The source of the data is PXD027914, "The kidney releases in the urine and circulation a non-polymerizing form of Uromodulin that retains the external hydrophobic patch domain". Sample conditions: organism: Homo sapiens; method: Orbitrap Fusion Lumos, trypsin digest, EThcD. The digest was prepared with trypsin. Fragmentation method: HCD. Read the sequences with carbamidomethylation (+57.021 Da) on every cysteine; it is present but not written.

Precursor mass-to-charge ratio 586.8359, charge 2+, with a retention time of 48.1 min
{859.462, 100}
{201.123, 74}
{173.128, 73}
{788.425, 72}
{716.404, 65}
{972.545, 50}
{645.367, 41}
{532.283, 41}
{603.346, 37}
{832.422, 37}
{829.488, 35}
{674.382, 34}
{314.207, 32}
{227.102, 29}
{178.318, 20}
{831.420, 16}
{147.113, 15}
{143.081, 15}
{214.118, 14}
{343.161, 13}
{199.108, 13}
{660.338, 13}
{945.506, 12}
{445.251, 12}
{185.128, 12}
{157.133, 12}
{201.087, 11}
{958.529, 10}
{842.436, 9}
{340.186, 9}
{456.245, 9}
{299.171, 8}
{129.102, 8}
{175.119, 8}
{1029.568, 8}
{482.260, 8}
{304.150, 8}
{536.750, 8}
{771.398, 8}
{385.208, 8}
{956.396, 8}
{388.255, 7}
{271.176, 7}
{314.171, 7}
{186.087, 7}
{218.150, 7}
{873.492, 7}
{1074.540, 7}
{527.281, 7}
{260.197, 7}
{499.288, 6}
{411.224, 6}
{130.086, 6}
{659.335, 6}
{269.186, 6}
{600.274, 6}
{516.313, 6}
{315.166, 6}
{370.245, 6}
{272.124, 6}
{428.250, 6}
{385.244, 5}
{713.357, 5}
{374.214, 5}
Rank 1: SLLANASQQIK
Estimated probability: 99%
Other contenders: -
Modifications: none | Elemental formula: C50H89N15O17 | Calculated mass: 1171.6561 Da | Mass error: +1.0 ppm | Explained intensity: 52% | Measured neutral mass: 1171.657 Da | Residues whose order the peaks leave open: S1-L2
Fragment annotation: 129.102 is y1-H2O | 130.086 is y1-NH3 | 147.113 is y1 | 157.133 is internal-LA-CO | 173.128 is a2 | 185.128 is internal-LA | 186.087 is internal-AN | 201.123 is b2 | 260.197 is y2 | 299.171 is internal-LAN | 314.207 is b3 | 370.245 is y3-H2O | 385.244 is b4 | 388.255 is y3 | 482.260 is b5-NH3 | 499.288 is b5 | 516.313 is y4 | 603.346 is y5 | 674.382 is y6 | 771.398 is y7-NH3 | 788.425 is y7 | 842.436 is y8-NH3 | 859.462 is y8 | 972.545 is y9
Looks chimeric with: AAAELALSAAQR/2 at m/z 586.33, with 143.081 is b2 | 175.119 is y1 | 214.118 is b3 | 343.161 is b4 | 374.214 is y3 | 445.251 is y4 | 456.245 is b5 | 527.281 is b6 | 532.283 is y5 | 645.367 is y6 | 716.404 is y7 | 829.488 is y8 | 958.529 is y9 | 1029.568 is y10